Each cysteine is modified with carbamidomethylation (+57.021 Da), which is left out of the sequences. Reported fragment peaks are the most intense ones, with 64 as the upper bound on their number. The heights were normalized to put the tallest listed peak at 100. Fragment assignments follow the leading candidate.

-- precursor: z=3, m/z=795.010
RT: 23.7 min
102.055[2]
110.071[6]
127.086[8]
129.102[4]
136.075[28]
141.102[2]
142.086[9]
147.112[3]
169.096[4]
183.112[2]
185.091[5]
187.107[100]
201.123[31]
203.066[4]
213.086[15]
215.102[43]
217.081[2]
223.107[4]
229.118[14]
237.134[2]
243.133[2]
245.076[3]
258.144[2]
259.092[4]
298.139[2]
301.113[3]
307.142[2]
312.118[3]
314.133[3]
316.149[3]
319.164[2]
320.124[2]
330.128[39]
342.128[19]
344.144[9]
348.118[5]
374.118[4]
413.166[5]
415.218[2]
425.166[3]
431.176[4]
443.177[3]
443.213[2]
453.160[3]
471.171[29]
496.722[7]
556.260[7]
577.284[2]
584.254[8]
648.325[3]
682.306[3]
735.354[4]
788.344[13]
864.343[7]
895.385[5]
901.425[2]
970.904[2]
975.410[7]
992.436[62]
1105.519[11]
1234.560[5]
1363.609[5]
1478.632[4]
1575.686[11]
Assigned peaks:
147.112 → y1 +K
307.142 → y2 +C
577.284 → y4 +RN
648.325 → y5 +A
735.354 → y6 +S
895.385 → y7 +C
992.436 → y8 +P
496.722 → y8^2
1105.519 → y9 +L
1234.560 → y10 +E
1363.609 → y11 +E
682.306 → y11^2
1478.632 → y12 +D
1575.686 → y13 +P
788.344 → y13^2
970.904 → y16^2 +DSY
215.102 → b2 +DV
330.128 → b3 +D
443.213 → b4 +I
129.102 → y1-18
316.149 → y5-17^2
975.410 → y8-17
312.118 → b3-18
187.107 → a2
415.218 → a4
185.091 → internal-PD-28
201.123 → internal-DI-28
203.066 → internal-DS
213.086 → internal-PD
217.081 → internal-DE-28
229.118 → internal-DI
243.133 → internal-EL
245.076 → internal-DE
259.092 → internal-EE
342.128 → internal-PDE
344.144 → internal-DID
374.118 → internal-DEE
431.176 → internal-DIDS
471.171 → internal-PDEE
584.254 → internal-PDEEL
102.055 → imm E
136.075 → imm Y
Suggested sequence: DVDIDSYPDEELPCSARNCK
Chance of being right: 99%
Other contenders: none in contention
PTMs: only the fixed ones; Molecular formula: C97H151N27O39S2; Theoretical neutral mass: 2382.0104 Da; Matched intensity: 86%; Bond coverage: 15 of 19; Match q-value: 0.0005; Protein match: Thrombospondin-4 (THBS4, F7E0P3); Residues: 464-483; Observed mass: 2382.008 Da; Order taken from the database: D1-V2, D5-Y7, R17-N18

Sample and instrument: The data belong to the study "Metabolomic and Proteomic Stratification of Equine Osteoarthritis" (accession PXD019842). Source species: Equus caballus. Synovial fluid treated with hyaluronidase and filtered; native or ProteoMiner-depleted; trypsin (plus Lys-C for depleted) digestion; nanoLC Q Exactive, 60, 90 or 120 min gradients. Sample details: material: synovial fluid; extract: ProteoMiner depleted. Proteolysis was carried out with trypsin. MS/MS acquired on Q Exactive.